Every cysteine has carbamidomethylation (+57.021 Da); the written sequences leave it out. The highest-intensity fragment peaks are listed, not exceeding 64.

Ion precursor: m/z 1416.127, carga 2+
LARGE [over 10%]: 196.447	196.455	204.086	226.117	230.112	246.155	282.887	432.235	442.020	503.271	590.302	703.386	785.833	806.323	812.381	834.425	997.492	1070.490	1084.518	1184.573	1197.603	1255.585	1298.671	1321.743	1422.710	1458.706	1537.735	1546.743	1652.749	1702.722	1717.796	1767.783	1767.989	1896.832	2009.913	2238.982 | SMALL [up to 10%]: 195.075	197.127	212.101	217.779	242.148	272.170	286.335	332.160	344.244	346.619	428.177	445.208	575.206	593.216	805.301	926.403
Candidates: {"TQTDFNDLEDDDPQISYMISAWAR": 0.99}
PTMs: none
Elemental formula: C122H179N31O45S
Calculated monoisotopic mass: 2830.2392 Da
Share of listed intensity explained: 60%
Backbone bonds with an ion: 16 of 23
Source protein: Karyopherin (importin) beta 3 (IPO5, A0A671UIE3)
Protein positions: 588-611
Organism: Sparus aurata
Measured neutral mass: 2830.239 Da
Order not shown by the fragments: T1-Q2, T3-F5, N6-D7, P13-Q14, A23-R24
Peak identities: 1422.710 y12, 1084.518 y9, 590.302 y5, 834.425 y7, 703.386 y6, 1896.832 y16, 432.235 y3, 503.271 y4, 1767.783 y15, 1197.603 y10, 230.112 b2, 1537.735 y13, 997.492 y8, 2238.982 y19, 246.155 y2, 2009.913 y17, 226.117 internal-PQ, 805.301 b7-NH3, 428.177 b4-H2O, 212.101 b2-H2O, 242.148 internal-QI, 332.160 internal-MIS

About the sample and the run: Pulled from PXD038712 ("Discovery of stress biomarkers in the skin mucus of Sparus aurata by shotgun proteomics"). Species sampled: Sparus aurata. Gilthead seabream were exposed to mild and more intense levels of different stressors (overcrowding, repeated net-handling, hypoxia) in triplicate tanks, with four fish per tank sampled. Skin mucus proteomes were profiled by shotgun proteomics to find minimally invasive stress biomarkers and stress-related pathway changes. The sample: material: skin mucus; treatment: repeated net-handling. Peptides were generated by digestion with trypsin. The instrument was Q Exactive.